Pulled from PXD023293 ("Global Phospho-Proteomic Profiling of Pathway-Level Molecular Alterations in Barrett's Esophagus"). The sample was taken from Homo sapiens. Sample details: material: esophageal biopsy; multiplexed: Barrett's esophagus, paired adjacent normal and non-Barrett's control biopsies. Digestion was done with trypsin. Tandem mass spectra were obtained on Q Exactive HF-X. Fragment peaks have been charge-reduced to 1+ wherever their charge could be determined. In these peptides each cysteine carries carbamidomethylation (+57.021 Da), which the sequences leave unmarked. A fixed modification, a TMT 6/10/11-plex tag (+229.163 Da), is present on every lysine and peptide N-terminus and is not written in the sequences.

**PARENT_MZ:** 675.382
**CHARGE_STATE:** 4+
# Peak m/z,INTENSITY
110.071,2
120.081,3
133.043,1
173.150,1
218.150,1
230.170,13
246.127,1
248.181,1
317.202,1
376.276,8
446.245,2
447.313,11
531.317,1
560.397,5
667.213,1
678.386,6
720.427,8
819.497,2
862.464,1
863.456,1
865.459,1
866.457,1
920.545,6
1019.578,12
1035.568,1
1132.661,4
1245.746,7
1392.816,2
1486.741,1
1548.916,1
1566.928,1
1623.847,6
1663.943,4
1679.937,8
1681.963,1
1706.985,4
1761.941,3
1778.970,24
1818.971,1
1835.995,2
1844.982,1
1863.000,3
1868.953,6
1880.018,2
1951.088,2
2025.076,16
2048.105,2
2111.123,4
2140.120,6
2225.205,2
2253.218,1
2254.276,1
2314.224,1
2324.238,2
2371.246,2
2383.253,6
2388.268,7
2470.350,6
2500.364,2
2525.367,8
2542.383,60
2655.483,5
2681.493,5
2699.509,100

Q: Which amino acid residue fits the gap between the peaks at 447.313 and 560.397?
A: The separation is 113.084, consistent with leucine or isoleucine (L/I) at residue mass 113.084.

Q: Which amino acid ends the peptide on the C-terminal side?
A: Lysine (K)

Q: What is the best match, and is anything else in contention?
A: SETKDLLFRDDTVCLAK
ID confidence: very strong

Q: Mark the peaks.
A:
ion	m/z
Imm-F	120.08
Imm-C(cam)	133.04
intact tag	230.17
b1	317.20
y1	376.28
b2	446.25
y2	447.31
y3	560.40
y4	720.43
y5	819.50
y6	920.55
b5	1019.58
y7	1035.57
b6	1132.66
b7	1245.75
b8	1392.82
b9	1548.92
b10	1663.94
y12	1679.94
b11-NH3	1761.94
b11	1778.97
b12-NH3	1863.00
b12	1880.02